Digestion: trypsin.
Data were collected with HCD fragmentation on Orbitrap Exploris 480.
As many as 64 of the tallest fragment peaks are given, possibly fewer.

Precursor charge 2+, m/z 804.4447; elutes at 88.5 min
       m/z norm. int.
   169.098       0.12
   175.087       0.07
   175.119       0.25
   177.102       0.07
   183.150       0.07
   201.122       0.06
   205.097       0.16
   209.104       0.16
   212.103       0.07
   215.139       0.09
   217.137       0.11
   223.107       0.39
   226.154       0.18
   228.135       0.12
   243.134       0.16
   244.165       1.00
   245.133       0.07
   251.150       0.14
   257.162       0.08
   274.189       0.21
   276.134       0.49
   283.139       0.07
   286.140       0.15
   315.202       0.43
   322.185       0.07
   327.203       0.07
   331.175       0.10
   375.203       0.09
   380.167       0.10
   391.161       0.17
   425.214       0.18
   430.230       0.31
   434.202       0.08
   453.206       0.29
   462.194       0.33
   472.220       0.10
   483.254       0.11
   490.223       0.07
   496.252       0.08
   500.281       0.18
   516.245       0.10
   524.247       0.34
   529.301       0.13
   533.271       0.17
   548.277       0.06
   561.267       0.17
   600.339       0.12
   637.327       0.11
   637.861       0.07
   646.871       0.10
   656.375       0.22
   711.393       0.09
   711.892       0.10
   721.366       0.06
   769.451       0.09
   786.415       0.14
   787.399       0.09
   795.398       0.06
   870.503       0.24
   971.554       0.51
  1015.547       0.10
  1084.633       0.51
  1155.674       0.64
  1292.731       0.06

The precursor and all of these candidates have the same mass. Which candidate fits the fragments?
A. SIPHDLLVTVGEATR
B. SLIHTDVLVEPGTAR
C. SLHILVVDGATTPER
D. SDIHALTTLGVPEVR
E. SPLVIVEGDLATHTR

Candidate D, SDIHALTTLGVPEVR.

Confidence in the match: high, 99%
What each peak is: y1 175.119, y2 274.189, y4 500.281, y6 656.375, y7 769.451, y8 870.503, y9 971.554, y10 1084.633, y11 1155.674, y12 1292.731, y12²⁺ 646.871, b4 453.206, b5 524.247, b6 637.327, y2-NH3 257.162, y4-NH3 483.254, y12-H2O²⁺ 637.861, a4 425.214, a5 496.252, int IHA 322.185